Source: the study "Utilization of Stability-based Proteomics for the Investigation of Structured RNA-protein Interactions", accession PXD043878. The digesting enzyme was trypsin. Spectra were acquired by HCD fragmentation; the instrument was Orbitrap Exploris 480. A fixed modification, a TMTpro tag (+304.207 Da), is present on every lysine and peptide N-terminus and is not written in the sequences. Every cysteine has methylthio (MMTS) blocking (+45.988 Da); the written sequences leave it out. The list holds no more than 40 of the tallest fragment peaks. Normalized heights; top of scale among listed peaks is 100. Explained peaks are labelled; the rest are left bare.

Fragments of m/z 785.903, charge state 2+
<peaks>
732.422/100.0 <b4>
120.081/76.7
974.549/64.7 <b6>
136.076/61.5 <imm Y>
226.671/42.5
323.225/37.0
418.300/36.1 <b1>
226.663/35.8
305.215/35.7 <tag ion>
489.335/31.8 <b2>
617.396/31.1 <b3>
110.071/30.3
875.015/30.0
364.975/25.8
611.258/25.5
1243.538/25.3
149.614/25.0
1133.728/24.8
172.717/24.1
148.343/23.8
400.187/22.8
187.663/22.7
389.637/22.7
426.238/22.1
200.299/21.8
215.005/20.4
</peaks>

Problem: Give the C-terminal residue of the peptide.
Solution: N, asparagine.

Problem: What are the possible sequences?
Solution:
1. IAQDLEMYGIN (very strong)

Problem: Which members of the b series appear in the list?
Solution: b1, b2, b3, b4 and b6.